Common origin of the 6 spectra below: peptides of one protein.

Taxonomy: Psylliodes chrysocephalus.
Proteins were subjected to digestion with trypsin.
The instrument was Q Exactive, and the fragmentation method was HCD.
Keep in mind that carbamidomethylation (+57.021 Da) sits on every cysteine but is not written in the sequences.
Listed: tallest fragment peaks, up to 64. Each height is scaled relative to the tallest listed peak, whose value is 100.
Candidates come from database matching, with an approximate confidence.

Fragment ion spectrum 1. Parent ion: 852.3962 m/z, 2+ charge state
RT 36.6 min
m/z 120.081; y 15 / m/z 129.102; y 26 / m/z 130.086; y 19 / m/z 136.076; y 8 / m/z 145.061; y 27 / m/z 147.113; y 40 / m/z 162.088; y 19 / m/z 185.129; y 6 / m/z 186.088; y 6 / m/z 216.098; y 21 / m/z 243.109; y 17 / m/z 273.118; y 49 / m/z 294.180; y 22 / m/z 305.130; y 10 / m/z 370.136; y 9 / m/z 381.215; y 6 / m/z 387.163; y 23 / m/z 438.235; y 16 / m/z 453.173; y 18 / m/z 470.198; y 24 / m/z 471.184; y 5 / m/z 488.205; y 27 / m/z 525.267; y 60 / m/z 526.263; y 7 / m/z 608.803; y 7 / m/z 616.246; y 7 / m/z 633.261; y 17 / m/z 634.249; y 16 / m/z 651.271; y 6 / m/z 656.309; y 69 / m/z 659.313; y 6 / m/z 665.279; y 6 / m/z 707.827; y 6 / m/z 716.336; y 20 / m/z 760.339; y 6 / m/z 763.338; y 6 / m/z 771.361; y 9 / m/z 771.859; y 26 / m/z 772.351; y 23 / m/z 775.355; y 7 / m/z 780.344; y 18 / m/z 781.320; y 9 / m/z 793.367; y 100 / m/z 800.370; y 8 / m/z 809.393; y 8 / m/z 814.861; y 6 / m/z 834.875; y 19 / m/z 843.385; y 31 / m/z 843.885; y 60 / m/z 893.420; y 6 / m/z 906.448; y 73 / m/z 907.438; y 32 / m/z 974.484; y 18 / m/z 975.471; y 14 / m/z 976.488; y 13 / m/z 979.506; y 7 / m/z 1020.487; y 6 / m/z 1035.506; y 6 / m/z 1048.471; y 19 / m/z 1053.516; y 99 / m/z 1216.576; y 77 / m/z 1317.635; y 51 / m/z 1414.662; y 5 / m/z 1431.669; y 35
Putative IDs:
1. SGQNTYFLHMSGSFK - 99%
Ion assignments:
147.113 y1
294.180 y2
381.215 y3
438.235 y4
525.267 y5
656.309 y6
793.367 y7
906.448 y8
1053.516 y9
1216.576 y10
608.803 y10++
1317.635 y11
659.313 y11++
1431.669 y12
716.336 y12++
145.061 b2
273.118 b3
387.163 b4
488.205 b5
651.271 b6
1048.471 b9
129.102 y1-H2O
130.086 y1-NH3
775.355 y7-H2O
1035.506 y9-H2O
1414.662 y12-NH3
707.827 y12-NH3++
771.361 y13-H2O++
771.859 y13-NH3++
800.370 y14-NH3++
370.136 b4-NH3
470.198 b5-H2O
471.184 b5-NH3
633.261 b6-H2O
634.249 b6-NH3
780.344 b7-H2O
781.320 b7-NH3
893.420 b8-H2O
1020.487 a9
843.385 precursor-H2O++
843.885 precursor-NH3++
186.088 internal-GQ
216.098 internal-NT
243.109 internal-QN
120.081 imm. F
136.076 imm. Y

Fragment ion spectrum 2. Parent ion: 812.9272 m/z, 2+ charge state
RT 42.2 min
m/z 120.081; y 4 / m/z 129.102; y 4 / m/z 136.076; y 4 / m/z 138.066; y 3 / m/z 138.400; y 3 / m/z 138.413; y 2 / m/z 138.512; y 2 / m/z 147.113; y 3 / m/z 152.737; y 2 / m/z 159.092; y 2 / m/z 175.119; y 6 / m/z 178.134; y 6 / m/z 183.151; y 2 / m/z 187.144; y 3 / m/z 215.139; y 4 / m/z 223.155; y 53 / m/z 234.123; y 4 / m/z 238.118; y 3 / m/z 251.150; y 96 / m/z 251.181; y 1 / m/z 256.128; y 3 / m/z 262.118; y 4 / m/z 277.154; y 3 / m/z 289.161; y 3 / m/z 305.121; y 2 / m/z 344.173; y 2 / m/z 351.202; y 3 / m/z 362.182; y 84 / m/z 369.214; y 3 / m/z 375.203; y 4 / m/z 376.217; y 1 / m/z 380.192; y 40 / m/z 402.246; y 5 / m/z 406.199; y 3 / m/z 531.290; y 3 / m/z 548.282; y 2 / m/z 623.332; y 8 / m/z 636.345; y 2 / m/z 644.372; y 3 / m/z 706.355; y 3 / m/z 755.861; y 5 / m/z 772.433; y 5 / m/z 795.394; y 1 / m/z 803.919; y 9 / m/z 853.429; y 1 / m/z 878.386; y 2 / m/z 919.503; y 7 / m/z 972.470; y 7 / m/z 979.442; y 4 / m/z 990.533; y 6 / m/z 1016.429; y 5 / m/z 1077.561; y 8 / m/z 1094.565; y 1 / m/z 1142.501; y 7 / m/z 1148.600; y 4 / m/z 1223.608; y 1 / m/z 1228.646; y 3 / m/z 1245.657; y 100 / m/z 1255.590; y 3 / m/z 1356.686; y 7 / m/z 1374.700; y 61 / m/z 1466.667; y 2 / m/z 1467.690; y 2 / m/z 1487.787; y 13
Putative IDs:
1. HLEPASAFQLEINR - 99%
Ion assignments:
175.119 y1
289.161 y2
402.246 y3
531.290 y4
644.372 y5
772.433 y6
919.503 y7
990.533 y8
1077.561 y9
1148.600 y10
1245.657 y11
623.332 y11++
1374.700 y12
1487.787 y13
251.150 b2
380.192 b3
548.282 b5
706.355 b7
853.429 b8
1094.565 b10
1223.608 b11
1228.646 y11-NH3
1356.686 y12-H2O
362.182 b3-H2O
223.155 a2
803.919 precursor-H2O++
238.118 internal-PAS-H2O
256.128 internal-PAS
120.081 imm. F

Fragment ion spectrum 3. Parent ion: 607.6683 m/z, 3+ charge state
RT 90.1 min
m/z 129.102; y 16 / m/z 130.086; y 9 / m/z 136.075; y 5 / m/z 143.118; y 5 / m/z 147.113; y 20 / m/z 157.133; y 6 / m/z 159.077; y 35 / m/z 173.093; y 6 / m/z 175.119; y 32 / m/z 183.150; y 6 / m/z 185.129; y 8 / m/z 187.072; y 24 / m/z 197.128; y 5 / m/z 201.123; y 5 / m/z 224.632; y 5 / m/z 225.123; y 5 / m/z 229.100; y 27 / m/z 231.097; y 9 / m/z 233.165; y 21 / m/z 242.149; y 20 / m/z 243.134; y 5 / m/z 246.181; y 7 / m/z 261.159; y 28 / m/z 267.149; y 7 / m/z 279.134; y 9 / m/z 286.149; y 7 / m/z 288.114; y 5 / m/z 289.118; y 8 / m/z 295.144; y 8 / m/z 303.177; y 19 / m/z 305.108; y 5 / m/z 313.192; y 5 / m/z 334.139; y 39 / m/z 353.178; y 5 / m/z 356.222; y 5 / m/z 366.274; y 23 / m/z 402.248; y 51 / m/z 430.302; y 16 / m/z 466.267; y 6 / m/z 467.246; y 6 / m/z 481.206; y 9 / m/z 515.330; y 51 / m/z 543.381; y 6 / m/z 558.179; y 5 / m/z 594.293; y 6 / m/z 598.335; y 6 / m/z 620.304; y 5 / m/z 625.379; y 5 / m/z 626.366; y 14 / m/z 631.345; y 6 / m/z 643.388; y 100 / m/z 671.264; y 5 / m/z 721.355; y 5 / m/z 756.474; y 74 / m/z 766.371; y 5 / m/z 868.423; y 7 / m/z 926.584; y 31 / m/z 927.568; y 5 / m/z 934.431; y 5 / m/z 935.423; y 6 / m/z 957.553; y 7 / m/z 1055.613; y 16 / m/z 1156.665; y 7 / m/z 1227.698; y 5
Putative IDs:
1. DAFFLATEGIIQLVQR - 99%
Ion assignments:
175.119 y1
303.177 y2
402.248 y3
515.330 y4
643.388 y5
756.474 y6
926.584 y8
1055.613 y9
1156.665 y10
1227.698 y11
187.072 b2
334.139 b3
481.206 b4
594.293 b5
766.371 b7
286.149 y2-NH3
626.366 y5-NH3
934.431 b9-H2O
159.077 a2
157.133 internal-LA-CO
173.093 internal-AT
185.129 internal-LA
231.097 internal-TE
233.165 internal-FL-CO
242.149 internal-IQ
261.159 internal-FL
267.149 internal-FF-CO
295.144 internal-FF

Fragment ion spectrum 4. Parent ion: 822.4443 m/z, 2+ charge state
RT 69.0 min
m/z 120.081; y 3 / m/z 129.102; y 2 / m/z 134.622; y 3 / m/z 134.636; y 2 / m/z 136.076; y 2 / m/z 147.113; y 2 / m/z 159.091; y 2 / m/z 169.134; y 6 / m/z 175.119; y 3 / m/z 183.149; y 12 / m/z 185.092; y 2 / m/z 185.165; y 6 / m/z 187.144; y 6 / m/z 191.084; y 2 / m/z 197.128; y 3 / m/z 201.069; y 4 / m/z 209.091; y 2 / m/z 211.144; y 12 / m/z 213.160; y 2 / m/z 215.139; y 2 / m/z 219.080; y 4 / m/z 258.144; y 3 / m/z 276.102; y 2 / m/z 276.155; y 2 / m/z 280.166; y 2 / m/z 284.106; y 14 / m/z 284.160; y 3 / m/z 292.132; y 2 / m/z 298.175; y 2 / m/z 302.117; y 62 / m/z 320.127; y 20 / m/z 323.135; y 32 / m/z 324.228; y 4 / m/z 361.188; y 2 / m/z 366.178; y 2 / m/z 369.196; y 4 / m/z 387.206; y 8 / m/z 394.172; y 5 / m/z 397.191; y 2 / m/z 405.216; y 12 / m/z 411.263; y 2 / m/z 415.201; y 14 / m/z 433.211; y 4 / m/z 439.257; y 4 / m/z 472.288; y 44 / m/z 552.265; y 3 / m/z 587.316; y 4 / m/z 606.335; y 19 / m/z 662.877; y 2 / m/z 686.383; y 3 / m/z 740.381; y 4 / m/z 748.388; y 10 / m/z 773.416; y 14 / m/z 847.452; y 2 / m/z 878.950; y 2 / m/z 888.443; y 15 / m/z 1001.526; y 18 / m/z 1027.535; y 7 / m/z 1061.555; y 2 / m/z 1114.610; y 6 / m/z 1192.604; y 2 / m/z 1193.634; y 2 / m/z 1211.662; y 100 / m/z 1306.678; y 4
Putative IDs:
1. MSTIPIIDSVDPISR - 90%
Ion assignments:
175.119 y1
472.288 y4
587.316 y5
686.383 y6
773.416 y7
888.443 y8
1001.526 y9
1114.610 y10
1211.662 y11
606.335 y11++
662.877 y12++
219.080 b2
320.127 b3
433.211 b4
201.069 b2-H2O
302.117 b3-H2O
415.201 b4-H2O
191.084 a2
292.132 a3
405.216 a4
183.149 internal-IP-CO
187.144 internal-TI-CO
197.128 internal-TI-H2O
211.144 internal-IP
215.139 internal-TI
280.166 internal-PIS-H2O
298.175 internal-PIS
324.228 internal-IPI
439.257 internal-PIID

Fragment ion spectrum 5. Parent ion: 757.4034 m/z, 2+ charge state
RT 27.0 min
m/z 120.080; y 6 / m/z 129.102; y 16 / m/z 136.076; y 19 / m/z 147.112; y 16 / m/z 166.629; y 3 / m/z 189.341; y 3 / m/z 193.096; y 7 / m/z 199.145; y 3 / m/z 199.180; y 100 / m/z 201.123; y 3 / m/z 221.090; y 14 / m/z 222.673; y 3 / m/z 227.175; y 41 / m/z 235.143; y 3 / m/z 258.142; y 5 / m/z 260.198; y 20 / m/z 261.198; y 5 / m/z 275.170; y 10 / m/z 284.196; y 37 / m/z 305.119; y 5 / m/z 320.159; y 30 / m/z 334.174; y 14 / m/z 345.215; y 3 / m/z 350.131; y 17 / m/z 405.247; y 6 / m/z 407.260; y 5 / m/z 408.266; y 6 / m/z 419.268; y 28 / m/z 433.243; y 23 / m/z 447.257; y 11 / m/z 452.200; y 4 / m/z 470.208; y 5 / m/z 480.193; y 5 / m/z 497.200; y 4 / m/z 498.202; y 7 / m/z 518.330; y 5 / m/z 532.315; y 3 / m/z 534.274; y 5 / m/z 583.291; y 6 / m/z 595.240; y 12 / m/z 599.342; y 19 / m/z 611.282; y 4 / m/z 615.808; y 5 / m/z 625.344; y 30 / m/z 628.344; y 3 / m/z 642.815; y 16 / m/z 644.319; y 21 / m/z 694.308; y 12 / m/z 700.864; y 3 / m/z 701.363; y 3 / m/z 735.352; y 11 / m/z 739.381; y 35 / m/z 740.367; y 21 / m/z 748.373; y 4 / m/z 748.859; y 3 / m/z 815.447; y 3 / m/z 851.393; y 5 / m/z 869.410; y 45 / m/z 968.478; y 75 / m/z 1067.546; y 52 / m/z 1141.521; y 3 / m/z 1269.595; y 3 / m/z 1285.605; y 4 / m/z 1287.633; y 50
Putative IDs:
1. LIGYVVEDGGHVQK - 99%
Ion assignments:
147.112 y1
275.170 y2
625.344 y6
740.367 y7
869.410 y8
968.478 y9
1067.546 y10
534.274 y10++
615.808 y11++
1287.633 y12
644.319 y12++
700.864 y13++
227.175 b2
284.196 b3
447.257 b4
129.102 y1-H2O
258.142 y2-NH3
851.393 y8-H2O
199.180 a2
419.268 a4
193.096 internal-GY-CO
199.145 internal-VV
221.090 internal-GY
320.159 internal-GYV
334.174 internal-IGY
433.243 internal-IGYV
136.076 imm. Y
701.363 y13++ isotope

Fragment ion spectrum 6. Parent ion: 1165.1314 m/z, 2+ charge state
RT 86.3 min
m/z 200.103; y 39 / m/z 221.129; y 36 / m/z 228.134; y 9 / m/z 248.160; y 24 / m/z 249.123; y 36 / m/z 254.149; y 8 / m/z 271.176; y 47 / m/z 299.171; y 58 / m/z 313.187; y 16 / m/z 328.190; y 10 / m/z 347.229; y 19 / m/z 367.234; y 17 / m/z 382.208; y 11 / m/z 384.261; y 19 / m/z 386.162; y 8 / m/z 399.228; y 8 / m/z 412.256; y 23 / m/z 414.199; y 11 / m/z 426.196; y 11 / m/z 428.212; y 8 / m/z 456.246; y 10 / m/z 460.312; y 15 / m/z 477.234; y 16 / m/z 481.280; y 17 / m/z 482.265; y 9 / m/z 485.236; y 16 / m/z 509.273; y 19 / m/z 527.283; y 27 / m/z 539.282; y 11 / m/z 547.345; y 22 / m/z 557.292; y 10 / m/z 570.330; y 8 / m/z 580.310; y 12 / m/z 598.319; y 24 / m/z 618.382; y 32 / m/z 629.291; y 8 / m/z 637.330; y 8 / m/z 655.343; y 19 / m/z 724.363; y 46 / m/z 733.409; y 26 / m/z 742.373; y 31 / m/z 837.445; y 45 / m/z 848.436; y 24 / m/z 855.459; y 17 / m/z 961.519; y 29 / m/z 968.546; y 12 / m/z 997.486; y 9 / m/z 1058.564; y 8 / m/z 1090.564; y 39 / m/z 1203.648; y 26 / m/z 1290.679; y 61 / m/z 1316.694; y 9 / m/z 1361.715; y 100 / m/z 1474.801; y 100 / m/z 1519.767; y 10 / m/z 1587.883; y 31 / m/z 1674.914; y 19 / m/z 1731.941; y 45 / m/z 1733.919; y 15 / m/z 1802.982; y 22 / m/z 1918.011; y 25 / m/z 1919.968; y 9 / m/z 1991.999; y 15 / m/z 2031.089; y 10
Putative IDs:
1. AGAVLDAGSIIASLELDDASLVTK - 99%
Ion assignments:
248.160 y2
347.229 y3
460.312 y4
547.345 y5
618.382 y6
733.409 y7
848.436 y8
961.519 y9
1090.564 y10
1203.648 y11
1290.679 y12
1361.715 y13
1474.801 y14
1587.883 y15
1674.914 y16
1731.941 y17
1802.982 y18
1918.011 y19
2031.089 y20
200.103 b3
299.171 b4
412.256 b5
527.283 b6
598.319 b7
655.343 b8
742.373 b9
855.459 b10
968.546 b11
509.273 b6-H2O
580.310 b7-H2O
637.330 b8-H2O
724.363 b9-H2O
837.445 b10-H2O
271.176 a4
384.261 a5
228.134 internal-GAV
328.190 internal-VLD

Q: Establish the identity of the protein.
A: Acetyl-CoA carboxylase (PSYICH_LOCUS350, A0A9P0CJ11).